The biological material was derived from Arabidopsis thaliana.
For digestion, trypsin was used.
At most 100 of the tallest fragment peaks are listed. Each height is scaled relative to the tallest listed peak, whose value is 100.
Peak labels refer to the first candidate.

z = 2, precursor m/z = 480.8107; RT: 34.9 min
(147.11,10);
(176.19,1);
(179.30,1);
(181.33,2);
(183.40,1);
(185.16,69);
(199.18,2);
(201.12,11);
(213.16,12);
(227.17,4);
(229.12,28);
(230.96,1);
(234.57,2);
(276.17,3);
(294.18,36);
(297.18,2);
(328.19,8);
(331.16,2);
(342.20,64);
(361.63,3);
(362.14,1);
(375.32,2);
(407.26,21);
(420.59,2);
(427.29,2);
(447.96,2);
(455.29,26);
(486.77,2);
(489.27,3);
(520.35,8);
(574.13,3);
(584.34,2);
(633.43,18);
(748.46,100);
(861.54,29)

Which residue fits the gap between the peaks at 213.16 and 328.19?
That is a gap of 115.03, so it matches aspartate (D) (residue mass 115.03).

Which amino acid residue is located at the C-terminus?
Lysine [K].

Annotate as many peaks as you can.
147.11 = y1, 185.16 = a2, 199.18 = int. LL-28, 201.12 = int. ID-28, 213.16 = b2, 227.17 = int. LL, 229.12 = int. ID, 276.17 = y2-18, 294.18 = y2, 328.19 = b3, 342.20 = int. IDL, 407.26 = y3, 455.29 = int. IDLL, 520.35 = y4, 633.43 = y5, 748.46 = y6, 861.54 = y7

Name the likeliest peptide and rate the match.
VIDLLIFK
ID confidence: very strong

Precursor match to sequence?
The theoretical value, m/z 480.8101, yields a relative error of +1.3 ppm.